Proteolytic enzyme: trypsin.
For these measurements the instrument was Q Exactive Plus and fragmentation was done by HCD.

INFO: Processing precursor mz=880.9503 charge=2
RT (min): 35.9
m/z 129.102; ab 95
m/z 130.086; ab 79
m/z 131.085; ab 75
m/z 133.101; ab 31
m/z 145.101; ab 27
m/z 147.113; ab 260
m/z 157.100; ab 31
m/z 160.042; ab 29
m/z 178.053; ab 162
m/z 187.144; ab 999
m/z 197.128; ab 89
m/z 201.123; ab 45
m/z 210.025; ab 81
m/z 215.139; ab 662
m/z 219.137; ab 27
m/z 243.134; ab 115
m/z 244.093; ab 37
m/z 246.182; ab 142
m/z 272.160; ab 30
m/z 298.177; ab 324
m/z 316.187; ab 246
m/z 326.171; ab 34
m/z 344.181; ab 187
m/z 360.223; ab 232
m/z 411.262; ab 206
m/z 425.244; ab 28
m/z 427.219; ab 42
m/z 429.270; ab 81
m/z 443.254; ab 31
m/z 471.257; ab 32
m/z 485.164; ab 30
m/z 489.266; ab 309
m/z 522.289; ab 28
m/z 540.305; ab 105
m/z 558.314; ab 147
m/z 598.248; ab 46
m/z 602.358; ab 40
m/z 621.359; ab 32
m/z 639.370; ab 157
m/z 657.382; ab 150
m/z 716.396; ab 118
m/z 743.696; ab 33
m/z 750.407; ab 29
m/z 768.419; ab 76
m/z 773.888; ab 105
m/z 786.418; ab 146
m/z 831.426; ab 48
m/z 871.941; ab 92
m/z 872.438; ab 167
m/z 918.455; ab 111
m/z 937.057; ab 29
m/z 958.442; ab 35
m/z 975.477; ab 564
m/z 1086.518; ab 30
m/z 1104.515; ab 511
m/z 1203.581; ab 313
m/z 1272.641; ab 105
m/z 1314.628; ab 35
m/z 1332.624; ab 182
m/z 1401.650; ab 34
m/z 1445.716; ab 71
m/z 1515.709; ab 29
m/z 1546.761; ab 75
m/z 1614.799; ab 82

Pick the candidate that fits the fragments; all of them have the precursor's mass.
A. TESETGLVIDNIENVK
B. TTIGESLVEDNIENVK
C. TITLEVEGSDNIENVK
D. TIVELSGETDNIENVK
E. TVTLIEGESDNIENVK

Option C. How many b and y ions does each candidate match? 12 for A, 13 for B, 25 for C, 15 for D and 15 for E.

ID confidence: high
Labelled peaks:
- 129.102: y(1)-H2O
- 130.086: y(1)-NH3
- 147.113: y(1)
- 187.144: a(2)
- 197.128: b(2)-H2O
- 215.139: b(2)
- 243.134: internal-LE
- 244.093: internal-EN
- 246.182: y(2)
- 298.177: b(3)-H2O
- 316.187: b(3)
- 326.171: internal-TLE-H2O
- 344.181: internal-TLE
- 360.223: y(3)
- 411.262: b(4)-H2O
- 429.270: b(4)
- 471.257: y(4)-H2O
- 489.266: y(4)
- 540.305: b(5)-H2O
- 558.314: b(5)
- 602.358: y(5)
- 639.370: b(6)-H2O
- 657.382: b(6)
- 716.396: y(6)
- 768.419: b(7)-H2O
- 773.888: y(14)++
- 786.418: b(7)
- 831.426: y(7)
- 871.941: precursor-H2O++
- 872.438: precursor-NH3++
- 918.455: y(8)
- 958.442: y(9)-NH3
- 975.477: y(9)
- 1086.518: y(10)-H2O
- 1104.515: y(10)
- 1203.581: y(11)
- 1272.641: b(12)
- 1314.628: y(12)-H2O
- 1332.624: y(12)
- 1401.650: b(13)
- 1445.716: y(13)
- 1515.709: b(14)
- 1546.761: y(14)
- 1614.799: b(15)